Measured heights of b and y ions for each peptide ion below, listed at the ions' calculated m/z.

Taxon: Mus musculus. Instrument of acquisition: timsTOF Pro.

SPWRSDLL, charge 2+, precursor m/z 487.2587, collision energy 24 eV
• 360.21 ... 298 = y3
• 447.24 ... 292 = y4
• 527.27 ... 365 = b4
• 603.35 ... 337 = y5
• 614.30 ... 62 = b5
• 729.33 ... 999 = b6
• 789.43 ... 600 = y6
• 842.42 ... 903 = b7
• 886.48 ... 281 = y7

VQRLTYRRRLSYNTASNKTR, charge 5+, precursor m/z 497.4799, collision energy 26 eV
• 303.17 ... 559 = y5^2
• 404.26 ... 391 = y3
• 497.32 ... 793 = b4
• 518.30 ... 413 = y4
• 537.32 ... 489 = b8^2
• 598.37 ... 271 = b5
• 605.34 ... 999 = y5
• 615.37 ... 396 = b9^2
• 676.37 ... 244 = y6
• 761.43 ... 358 = b6

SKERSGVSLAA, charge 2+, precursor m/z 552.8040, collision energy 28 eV
• 345.18 ... 239 = b3
• 361.21 ... 423 = y4
• 501.28 ... 739 = b4
• 517.30 ... 98 = y6
• 744.40 ... 402 = b7
• 760.43 ... 402 = y8
• 831.43 ... 261 = b8
• 889.47 ... 413 = y9
• 944.52 ... 999 = b9

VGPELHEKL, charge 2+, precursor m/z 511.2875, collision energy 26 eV
• 383.19 ... 399 = b4
• 389.24 ... 387 = y3
• 496.28 ... 222 = b5
• 526.30 ... 608 = y4
• 633.34 ... 519 = b6
• 639.38 ... 370 = y5
• 762.38 ... 201 = b7
• 768.43 ... 503 = y6
• 865.48 ... 999 = y7
• 890.47 ... 181 = b8
• 922.50 ... 975 = y8

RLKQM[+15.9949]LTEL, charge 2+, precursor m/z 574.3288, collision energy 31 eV
• 362.19 ... 801 = y3
• 398.29 ... 579 = b3
• 526.35 ... 888 = b4
• 622.31 ... 789 = y5
• 673.38 ... 999 = b5
• 786.47 ... 876 = b6
• 878.47 ... 247 = y7
• 887.51 ... 481 = b7
• 991.55 ... 641 = y8